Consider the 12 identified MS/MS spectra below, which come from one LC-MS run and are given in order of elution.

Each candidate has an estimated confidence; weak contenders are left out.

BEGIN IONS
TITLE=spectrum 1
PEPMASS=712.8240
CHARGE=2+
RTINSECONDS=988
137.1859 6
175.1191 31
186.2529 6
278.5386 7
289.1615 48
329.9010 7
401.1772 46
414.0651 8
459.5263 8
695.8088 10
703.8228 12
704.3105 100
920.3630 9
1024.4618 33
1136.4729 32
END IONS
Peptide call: REDEYGGSLENR
Match probability: 90%
What each peak is: {"175.12": "y1", "289.16": "y2", "1024.46": "y9", "401.18": "b3", "1136.47": "b10", "703.82": "prec-H2O 2+", "704.31": "prec-NH3 2+"}

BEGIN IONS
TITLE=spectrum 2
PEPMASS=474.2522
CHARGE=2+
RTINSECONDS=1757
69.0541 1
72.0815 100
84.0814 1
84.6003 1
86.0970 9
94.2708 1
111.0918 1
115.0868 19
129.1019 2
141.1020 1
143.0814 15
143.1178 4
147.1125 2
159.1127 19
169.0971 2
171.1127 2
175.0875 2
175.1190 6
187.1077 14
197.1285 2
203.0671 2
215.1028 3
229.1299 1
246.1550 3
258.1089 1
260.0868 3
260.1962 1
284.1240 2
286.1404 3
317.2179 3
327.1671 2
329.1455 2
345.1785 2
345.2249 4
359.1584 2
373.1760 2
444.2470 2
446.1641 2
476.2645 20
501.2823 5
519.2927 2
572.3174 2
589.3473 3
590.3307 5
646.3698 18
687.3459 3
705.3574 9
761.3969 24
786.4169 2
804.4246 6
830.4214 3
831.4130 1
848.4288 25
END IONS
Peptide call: VSDGIMVAR
Match probability: 99%
What each peak is: {"175.12": "y1", "246.16": "y2", "345.22": "y3", "476.26": "y4", "589.35": "y5", "646.37": "y6", "761.40": "y7", "848.43": "y8", "187.11": "b2", "359.16": "b4", "229.13": "y2-NH3", "572.32": "y5-NH3", "830.42": "y8-H2O", "169.10": "b2-H2O", "284.12": "b3-H2O", "159.11": "a2", "143.12": "int(GI-CO)", "171.11": "int(GI)", "203.07": "int(SD)", "260.09": "int(SDG)", "286.14": "int(DGI)", "72.08": "V immonium", "86.10": "L/I immonium"}

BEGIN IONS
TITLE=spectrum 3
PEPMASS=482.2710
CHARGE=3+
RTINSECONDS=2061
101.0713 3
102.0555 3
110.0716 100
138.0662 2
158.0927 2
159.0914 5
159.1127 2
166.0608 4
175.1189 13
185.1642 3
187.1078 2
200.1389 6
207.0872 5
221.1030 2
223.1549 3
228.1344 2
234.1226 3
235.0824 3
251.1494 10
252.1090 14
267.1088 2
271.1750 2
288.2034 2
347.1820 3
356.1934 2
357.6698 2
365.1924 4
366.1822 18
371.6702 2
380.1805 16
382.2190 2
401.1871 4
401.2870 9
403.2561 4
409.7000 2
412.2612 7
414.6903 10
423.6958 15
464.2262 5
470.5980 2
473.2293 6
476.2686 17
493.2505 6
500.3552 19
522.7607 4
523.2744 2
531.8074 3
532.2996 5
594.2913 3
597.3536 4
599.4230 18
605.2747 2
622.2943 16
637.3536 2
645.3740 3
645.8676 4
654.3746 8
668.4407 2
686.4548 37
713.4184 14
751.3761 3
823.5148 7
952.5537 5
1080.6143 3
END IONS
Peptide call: HNLQEHSVVLIR
Match probability: 99%
What each peak is: {"175.12": "y1", "288.20": "y2", "401.29": "y3", "500.36": "y4", "599.42": "y5", "686.45": "y6", "823.51": "y7", "412.26": "y7 2+", "952.55": "y8", "1080.61": "y9", "597.35": "y10 2+", "654.37": "y11 2+", "252.11": "b2", "365.19": "b3", "493.25": "b4", "622.29": "b5", "380.18": "b6 2+", "423.70": "b7 2+", "473.23": "b8 2+", "522.76": "b9 2+", "158.09": "y1-NH3", "271.18": "y2-NH3", "668.44": "y6-H2O", "403.26": "y7-H2O 2+", "531.81": "y9-H2O 2+", "532.30": "y9-NH3 2+", "645.37": "y11-H2O 2+", "645.87": "y11-NH3 2+", "235.08": "b2-NH3", "347.18": "b3-H2O", "371.67": "b6-NH3 2+", "414.69": "b7-H2O 2+", "464.23": "b8-H2O 2+", "476.27": "prec-H2O 3+", "159.11": "int(SV-CO)", "187.11": "int(SV)", "200.14": "int(NL-CO)", "228.13": "int(NL)", "267.11": "int(EH)", "356.19": "int(NLQ)", "101.07": "Q immonium", "102.06": "E immonium", "110.07": "H immonium"}

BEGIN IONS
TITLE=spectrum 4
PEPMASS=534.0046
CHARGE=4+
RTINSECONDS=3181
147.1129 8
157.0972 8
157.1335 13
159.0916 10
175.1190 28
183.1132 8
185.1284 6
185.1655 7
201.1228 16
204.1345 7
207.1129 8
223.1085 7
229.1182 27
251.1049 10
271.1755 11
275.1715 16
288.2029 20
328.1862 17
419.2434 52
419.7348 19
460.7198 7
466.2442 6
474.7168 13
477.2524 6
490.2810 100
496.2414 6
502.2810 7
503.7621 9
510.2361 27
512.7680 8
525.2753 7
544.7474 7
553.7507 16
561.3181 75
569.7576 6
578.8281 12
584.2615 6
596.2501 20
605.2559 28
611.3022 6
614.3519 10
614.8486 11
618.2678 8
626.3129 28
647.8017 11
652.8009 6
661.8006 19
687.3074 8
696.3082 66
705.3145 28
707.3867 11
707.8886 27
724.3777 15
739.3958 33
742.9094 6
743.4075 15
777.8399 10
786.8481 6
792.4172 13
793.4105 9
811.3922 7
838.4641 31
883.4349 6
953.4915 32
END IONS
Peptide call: GVATHSSGNHASCLSYAAMLR
Match probability: 90%
What each peak is: {"175.12": "y1", "288.20": "y2", "419.24": "y3", "490.28": "y4", "561.32": "y5", "724.38": "y6", "157.10": "b2", "466.24": "b5", "474.72": "b10 2+", "510.24": "b11 2+", "553.75": "b12 2+", "605.26": "b13 2+", "661.80": "b14 2+", "705.31": "b15 2+", "786.85": "b16 2+", "271.18": "y2-NH3", "544.75": "b12-H2O 2+", "596.25": "b13-H2O 2+", "696.31": "b15-H2O 2+", "777.84": "b16-H2O 2+", "183.11": "int(LS-H2O)", "201.12": "int(LS)", "223.11": "int(SY-CO)", "251.10": "int(SY)"}

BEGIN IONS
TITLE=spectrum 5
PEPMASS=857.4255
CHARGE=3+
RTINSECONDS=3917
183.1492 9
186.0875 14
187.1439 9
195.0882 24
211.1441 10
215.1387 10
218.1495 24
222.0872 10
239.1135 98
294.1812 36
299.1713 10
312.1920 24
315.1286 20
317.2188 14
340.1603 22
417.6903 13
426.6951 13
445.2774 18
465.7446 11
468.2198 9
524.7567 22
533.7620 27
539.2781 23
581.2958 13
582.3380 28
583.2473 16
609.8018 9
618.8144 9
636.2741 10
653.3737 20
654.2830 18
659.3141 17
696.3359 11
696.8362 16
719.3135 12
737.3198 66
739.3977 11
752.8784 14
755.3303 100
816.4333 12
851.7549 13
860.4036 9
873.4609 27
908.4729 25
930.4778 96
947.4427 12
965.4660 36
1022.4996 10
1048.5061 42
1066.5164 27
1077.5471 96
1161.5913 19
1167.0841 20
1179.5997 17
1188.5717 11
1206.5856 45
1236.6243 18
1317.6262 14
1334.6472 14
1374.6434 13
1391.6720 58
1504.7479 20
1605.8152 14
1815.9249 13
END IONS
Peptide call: THTQDATPLTLGQEFGGYAHQVAK
Match probability: 99%
What each peak is: {"218.15": "y2", "317.22": "y3", "445.28": "y4", "582.34": "y5", "653.37": "y6", "816.43": "y7", "873.46": "y8", "930.48": "y9", "465.74": "y9 2+", "1077.55": "y10", "539.28": "y10 2+", "1206.59": "y11", "1334.65": "y12", "1391.67": "y13", "696.34": "y13 2+", "1504.75": "y14", "752.88": "y14 2+", "1605.82": "y15", "1815.92": "y17", "908.47": "y17 2+", "239.11": "b2", "340.16": "b3", "468.22": "b4", "583.25": "b5", "654.28": "b6", "755.33": "b7", "426.70": "b8 2+", "965.47": "b9", "1066.52": "b10", "533.76": "b10 2+", "1179.60": "b11", "1236.62": "b12", "618.81": "b12 2+", "1188.57": "y11-H2O", "1317.63": "y12-NH3", "659.31": "y12-NH3 2+", "1374.64": "y13-NH3", "636.27": "b6-H2O", "737.32": "b7-H2O", "417.69": "b8-H2O 2+", "1048.51": "b10-H2O", "524.76": "b10-H2O 2+", "1161.59": "b11-H2O", "581.30": "b11-H2O 2+", "609.80": "b12-H2O 2+", "851.75": "prec-NH3 3+", "183.15": "int(PL-CO)", "186.09": "int(GQ)", "187.14": "int(LT-CO)", "211.14": "int(PL)", "215.14": "int(LT)", "294.18": "int(TPL-H2O)", "299.17": "int(LGQ)", "312.19": "int(TPL)", "315.13": "int(QDA)", "696.84": "y13 2+ iso1"}

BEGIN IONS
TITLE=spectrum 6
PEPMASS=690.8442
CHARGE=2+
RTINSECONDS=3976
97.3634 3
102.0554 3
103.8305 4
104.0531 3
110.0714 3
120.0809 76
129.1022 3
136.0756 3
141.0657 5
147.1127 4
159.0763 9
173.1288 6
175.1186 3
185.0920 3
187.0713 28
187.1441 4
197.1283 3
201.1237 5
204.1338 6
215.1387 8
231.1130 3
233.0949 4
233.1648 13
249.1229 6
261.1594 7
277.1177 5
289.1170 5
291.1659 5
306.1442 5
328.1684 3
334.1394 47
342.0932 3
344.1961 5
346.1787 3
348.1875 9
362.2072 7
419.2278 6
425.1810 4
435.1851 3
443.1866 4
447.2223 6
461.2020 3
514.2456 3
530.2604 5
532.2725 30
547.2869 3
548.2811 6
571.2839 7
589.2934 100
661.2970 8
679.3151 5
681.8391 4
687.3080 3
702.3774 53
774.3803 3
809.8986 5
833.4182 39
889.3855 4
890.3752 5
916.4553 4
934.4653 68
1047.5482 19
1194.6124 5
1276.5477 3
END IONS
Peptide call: GEFLTMLGPSGSGK
Match probability: 99%
What each peak is: {"147.11": "y1", "204.13": "y2", "291.17": "y3", "348.19": "y4", "532.27": "y6", "589.29": "y7", "702.38": "y8", "833.42": "y9", "934.47": "y10", "1047.55": "y11", "1194.61": "y12", "187.07": "b2", "334.14": "b3", "447.22": "b4", "679.32": "b6", "129.10": "y1-H2O", "571.28": "y7-H2O", "916.46": "y10-H2O", "530.26": "b5-H2O", "661.30": "b6-H2O", "774.38": "b7-H2O", "159.08": "a2", "306.14": "a3", "419.23": "a4", "681.84": "prec-H2O 2+", "185.09": "int(PS)", "187.14": "int(LT-CO)", "197.13": "int(LT-H2O)", "215.14": "int(LT)", "233.09": "int(TM)", "233.16": "int(FL-CO)", "249.12": "int(EF-CO)", "261.16": "int(FL)", "277.12": "int(EF)", "328.17": "int(LTM-H2O)", "344.20": "int(FLT-H2O)", "346.18": "int(LTM)", "362.21": "int(FLT)", "102.06": "E immonium", "104.05": "M immonium", "120.08": "F immonium"}

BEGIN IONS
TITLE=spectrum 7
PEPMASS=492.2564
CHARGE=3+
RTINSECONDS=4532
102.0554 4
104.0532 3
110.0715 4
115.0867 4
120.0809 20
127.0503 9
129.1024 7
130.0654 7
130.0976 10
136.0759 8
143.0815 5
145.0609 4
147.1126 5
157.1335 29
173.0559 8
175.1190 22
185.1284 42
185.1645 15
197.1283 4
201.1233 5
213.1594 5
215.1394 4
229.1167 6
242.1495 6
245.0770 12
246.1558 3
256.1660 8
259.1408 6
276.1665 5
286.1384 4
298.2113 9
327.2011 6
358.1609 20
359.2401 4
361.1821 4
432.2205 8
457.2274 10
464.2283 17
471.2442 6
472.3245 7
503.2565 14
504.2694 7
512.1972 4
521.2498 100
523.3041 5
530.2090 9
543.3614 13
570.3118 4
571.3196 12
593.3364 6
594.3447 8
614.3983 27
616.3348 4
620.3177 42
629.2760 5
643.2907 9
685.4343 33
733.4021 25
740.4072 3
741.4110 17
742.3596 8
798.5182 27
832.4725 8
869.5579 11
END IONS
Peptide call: GDIDEIVLVGGMTR
Match probability: 99%
What each peak is: {"175.12": "y1", "276.17": "y2", "464.23": "y4", "521.25": "y5", "620.32": "y6", "733.40": "y7", "832.47": "y8", "173.06": "b2", "286.14": "b3", "530.21": "b5", "643.29": "b6", "742.36": "b7", "259.14": "y2-NH3", "512.20": "b5-H2O", "145.06": "a2", "327.20": "int(LVGG)", "358.16": "int(IDE)", "457.23": "int(DEIV)", "471.24": "int(IDEI)", "102.06": "E immonium", "104.05": "M immonium"}

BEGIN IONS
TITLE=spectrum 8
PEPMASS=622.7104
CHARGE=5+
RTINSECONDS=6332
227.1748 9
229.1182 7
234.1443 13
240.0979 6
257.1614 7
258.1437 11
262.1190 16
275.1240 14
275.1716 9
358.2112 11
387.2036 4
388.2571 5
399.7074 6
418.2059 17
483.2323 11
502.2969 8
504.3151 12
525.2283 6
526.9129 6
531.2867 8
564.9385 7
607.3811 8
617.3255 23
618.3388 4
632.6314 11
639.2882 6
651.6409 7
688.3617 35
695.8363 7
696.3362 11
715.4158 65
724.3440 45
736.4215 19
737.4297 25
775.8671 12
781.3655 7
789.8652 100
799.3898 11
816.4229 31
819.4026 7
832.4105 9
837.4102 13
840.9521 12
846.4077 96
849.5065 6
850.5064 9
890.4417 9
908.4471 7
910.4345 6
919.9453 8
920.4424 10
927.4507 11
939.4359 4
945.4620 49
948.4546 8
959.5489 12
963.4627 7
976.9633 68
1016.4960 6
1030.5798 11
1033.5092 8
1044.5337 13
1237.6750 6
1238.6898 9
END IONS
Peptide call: HHHEVATAQHELGMIFGGLVEQADNIQK
Match probability: 99%
What each peak is: {"275.17": "y2", "388.26": "y3", "502.30": "y4", "617.33": "y5", "688.36": "y6", "816.42": "y7", "945.46": "y8", "1044.53": "y9", "275.12": "b2", "639.29": "b11 2+", "695.84": "b12 2+", "724.34": "b13 2+", "483.23": "b13 3+", "789.87": "b14 2+", "526.91": "b14 3+", "846.41": "b15 2+", "919.95": "b16 2+", "948.45": "b17 2+", "632.63": "b17 3+", "976.96": "b18 2+", "651.64": "b18 3+", "1033.51": "b19 2+", "257.16": "y2-H2O", "258.14": "y2-NH3", "799.39": "y7-NH3", "399.71": "y7-H2O 2+", "927.45": "y8-H2O", "837.41": "b15-H2O 2+", "939.44": "b17-H2O 2+", "229.12": "int(EV)", "262.12": "int(FGG)", "696.34": "b12 2+ iso1", "920.44": "b16 2+ iso1"}
Probable co-eluting peptide: ILNPMGTTDAIEFLISK (3+, m/z 621.67): b2 227.17, y2 234.14, y5 607.38, y6 736.42, y7 849.51, y11 1237.68

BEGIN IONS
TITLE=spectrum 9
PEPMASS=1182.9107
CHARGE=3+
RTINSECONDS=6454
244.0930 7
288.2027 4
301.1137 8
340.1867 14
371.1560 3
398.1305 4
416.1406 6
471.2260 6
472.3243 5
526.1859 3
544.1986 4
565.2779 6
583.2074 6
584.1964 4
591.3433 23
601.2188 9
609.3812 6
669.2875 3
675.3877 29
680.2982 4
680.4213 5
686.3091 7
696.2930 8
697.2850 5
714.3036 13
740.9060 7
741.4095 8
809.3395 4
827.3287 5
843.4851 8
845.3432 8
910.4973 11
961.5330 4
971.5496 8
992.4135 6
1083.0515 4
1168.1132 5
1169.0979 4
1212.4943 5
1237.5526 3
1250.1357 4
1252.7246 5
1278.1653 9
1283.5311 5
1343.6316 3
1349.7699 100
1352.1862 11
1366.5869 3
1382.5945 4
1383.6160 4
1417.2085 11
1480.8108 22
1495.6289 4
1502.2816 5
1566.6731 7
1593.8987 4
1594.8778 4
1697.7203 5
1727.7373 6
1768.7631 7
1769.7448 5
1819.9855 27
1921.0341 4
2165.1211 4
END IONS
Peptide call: DGAGDQGIMFGYAVDETPELMPAPIQYAHAILR
Match probability: 99%
What each peak is: {"288.20": "y2", "472.32": "y4", "609.38": "y5", "680.42": "y6", "843.49": "y7", "971.55": "y8", "591.34": "y10 2+", "1252.72": "y11", "1349.77": "y12", "675.39": "y12 2+", "1480.81": "y13", "740.91": "y13 2+", "1593.90": "y14", "1819.99": "y16", "910.50": "y16 2+", "1921.03": "y17", "2165.12": "y19", "1083.05": "y19 2+", "1168.11": "y21 2+", "1278.17": "y23 2+", "1417.21": "y25 2+", "244.09": "b3", "301.11": "b4", "416.14": "b5", "544.20": "b6", "601.22": "b7", "714.30": "b8", "845.34": "b9", "992.41": "b10", "1212.49": "b12", "1283.53": "b13", "1382.59": "b14", "1727.74": "b17", "398.13": "b5-H2O", "526.19": "b6-H2O", "583.21": "b7-H2O", "584.20": "b7-NH3", "696.29": "b8-H2O", "697.29": "b8-NH3", "827.33": "b9-H2O", "686.31": "a8", "340.19": "int(PEL)", "471.23": "int(PELM)", "741.41": "y13 2+ iso1"}

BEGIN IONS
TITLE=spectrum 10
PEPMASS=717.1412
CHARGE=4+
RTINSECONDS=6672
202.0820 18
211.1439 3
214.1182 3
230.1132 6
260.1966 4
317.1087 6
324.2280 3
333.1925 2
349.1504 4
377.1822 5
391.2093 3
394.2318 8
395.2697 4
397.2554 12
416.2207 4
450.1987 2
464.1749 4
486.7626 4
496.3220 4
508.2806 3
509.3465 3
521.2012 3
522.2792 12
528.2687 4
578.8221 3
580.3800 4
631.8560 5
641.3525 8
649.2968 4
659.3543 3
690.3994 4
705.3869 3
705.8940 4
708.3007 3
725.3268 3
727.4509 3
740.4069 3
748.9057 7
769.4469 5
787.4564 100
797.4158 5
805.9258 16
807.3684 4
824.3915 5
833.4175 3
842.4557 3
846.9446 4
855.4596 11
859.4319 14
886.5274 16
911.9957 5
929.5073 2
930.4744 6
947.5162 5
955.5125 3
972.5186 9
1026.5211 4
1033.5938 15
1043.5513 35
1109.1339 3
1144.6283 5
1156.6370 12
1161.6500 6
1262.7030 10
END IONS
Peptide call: NSDFGKPIIAIVNSFTQFVPGHVHLK
Match probability: 99%
What each peak is: {"260.20": "y2", "397.26": "y3", "496.32": "y4", "690.40": "y6", "787.46": "y7", "394.23": "y7 2+", "886.53": "y8", "1033.59": "y9", "1161.65": "y10", "1262.70": "y11", "631.86": "y11 2+", "705.39": "y12 2+", "748.91": "y13 2+", "805.93": "y14 2+", "855.46": "y15 2+", "912.00": "y16 2+", "947.52": "y17 2+", "1109.13": "y20 2+", "202.08": "b2", "317.11": "b3", "464.17": "b4", "521.20": "b5", "649.30": "b6", "859.43": "b8", "972.52": "b9", "486.76": "b9 2+", "1043.55": "b10", "522.28": "b10 2+", "1156.64": "b11", "578.82": "b11 2+", "1144.63": "y10-NH3", "797.42": "y14-NH3 2+", "846.94": "y15-NH3 2+", "1026.52": "b10-NH3", "211.14": "int(PI)", "214.12": "int(VN)", "230.11": "int(TQ)", "324.23": "int(PII)", "333.19": "int(FGK)", "349.15": "int(NSF)", "377.18": "int(FTQ)", "391.21": "int(VPGH)", "450.20": "int(NSFT)", "528.27": "int(PGHVH)", "641.35": "int(PGHVHL)", "705.89": "y12 2+ iso1"}

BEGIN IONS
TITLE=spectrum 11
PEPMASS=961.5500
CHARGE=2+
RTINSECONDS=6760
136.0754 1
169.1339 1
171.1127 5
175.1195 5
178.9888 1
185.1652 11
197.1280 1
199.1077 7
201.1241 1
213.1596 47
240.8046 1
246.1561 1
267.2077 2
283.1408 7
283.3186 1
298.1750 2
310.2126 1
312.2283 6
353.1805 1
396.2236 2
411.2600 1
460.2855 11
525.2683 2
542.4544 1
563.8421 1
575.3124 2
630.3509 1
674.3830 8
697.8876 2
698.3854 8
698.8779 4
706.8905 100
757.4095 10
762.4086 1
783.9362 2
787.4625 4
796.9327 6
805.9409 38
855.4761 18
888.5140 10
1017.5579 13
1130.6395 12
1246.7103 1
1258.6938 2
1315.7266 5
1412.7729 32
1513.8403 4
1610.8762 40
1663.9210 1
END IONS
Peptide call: VLVPTPGQLETIVDTIAR
Match probability: 99%
What each peak is: {"175.12": "y1", "246.16": "y2", "460.29": "y4", "575.31": "y5", "674.38": "y6", "787.46": "y7", "888.51": "y8", "1017.56": "y9", "1130.64": "y10", "1258.69": "y11", "1315.73": "y12", "1412.77": "y13", "706.89": "y13 2+", "757.41": "y14 2+", "1610.88": "y15", "805.94": "y15 2+", "855.48": "y16 2+", "213.16": "b2", "312.23": "b3", "697.89": "y13-H2O 2+", "796.93": "y15-H2O 2+", "185.17": "a2", "169.13": "int(VP-CO)", "171.11": "int(PT-CO)", "197.13": "int(VP)", "199.11": "int(PT)", "283.14": "int(PGQ)", "298.18": "int(VPT)", "310.21": "int(LVP)", "353.18": "int(PTPG)", "396.22": "int(PGQL)", "411.26": "int(LVPT)", "525.27": "int(PGQLE)"}

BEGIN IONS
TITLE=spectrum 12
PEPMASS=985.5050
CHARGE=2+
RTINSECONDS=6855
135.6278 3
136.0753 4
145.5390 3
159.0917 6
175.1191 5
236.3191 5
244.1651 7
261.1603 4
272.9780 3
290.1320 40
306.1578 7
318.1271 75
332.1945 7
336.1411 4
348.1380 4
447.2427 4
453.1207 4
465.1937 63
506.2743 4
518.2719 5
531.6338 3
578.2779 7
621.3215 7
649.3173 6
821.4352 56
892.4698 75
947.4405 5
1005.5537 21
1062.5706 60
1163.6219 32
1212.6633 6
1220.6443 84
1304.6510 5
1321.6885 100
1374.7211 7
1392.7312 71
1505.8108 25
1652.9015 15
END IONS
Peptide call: MWFLATGTGIAPFASLMR
Match probability: 99%
What each peak is: {"175.12": "y1", "306.16": "y2", "506.27": "y4", "821.44": "y7", "892.47": "y8", "1005.55": "y9", "1062.57": "y10", "1163.62": "y11", "1220.64": "y12", "1321.69": "y13", "1392.73": "y14", "1505.81": "y15", "318.13": "b2", "465.19": "b3", "578.28": "b4", "649.32": "b5", "1304.65": "y13-NH3", "1374.72": "y14-H2O", "947.44": "b9-H2O", "290.13": "a2", "621.32": "a5", "261.16": "int(FL)", "332.19": "int(FLA)", "518.27": "int(WFLA)", "159.09": "W immonium"}

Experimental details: In terms of species, the sample is from Paracoccus denitrificans SD1. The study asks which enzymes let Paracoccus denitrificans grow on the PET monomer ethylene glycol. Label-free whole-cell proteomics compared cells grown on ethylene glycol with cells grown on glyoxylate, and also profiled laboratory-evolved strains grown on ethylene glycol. Sample conditions: material: cells. The protein sample was treated with trypsin for digestion. The instrument in this experiment was Orbitrap Exploris 480; ions were fragmented by HCD.